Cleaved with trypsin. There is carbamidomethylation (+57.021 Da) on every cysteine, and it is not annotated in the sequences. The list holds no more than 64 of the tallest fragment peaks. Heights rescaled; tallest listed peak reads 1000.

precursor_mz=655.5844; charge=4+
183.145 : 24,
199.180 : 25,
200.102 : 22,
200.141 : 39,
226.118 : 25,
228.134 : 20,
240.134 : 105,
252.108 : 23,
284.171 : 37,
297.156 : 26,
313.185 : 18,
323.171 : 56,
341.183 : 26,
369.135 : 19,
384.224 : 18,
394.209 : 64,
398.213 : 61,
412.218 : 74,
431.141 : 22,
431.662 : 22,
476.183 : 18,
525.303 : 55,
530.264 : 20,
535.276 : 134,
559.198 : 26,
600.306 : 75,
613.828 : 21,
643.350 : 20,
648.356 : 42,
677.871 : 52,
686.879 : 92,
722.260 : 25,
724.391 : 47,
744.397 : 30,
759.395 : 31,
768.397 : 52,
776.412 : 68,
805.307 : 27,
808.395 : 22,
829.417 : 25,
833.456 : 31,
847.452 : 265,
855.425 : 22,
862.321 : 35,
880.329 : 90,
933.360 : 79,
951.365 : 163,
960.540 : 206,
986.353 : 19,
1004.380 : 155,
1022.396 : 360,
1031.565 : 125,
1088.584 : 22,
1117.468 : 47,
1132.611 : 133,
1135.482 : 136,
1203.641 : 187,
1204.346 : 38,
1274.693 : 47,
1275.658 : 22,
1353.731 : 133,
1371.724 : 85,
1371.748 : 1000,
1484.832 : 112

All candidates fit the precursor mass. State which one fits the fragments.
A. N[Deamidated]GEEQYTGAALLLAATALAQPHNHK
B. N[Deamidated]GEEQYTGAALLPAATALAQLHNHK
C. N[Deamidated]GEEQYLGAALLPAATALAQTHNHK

Answer: B, N[Deamidated]GEEQYTGAALLPAATALAQLHNHK.

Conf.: 98%
Peak annotations:
mz,ion
200.102,int. AQ
240.134,int. PAA
252.108,int. HN
284.171,y2
313.185,int. LAQ
341.183,int. PAAT
384.224,int. ALAQ
398.213,y3
412.218,int. PAATA
431.141,b4
525.303,int. PAATAL
535.276,y4
559.198,b5
648.356,y5
677.871,y13-NH3²⁺
722.260,b6
759.395,y6-NH3
776.412,y6
805.307,b7-H2O
847.452,y7
862.321,b8-H2O
880.329,b8
933.360,b9-H2O
951.365,b9
960.540,y8
1004.380,b10-H2O
1022.396,b10
1031.565,y9
1117.468,b11-H2O
1132.611,y10
1135.482,b11
1203.641,y11
1274.693,y12
1353.731,y13-H2O
1371.748,y13
1484.832,y14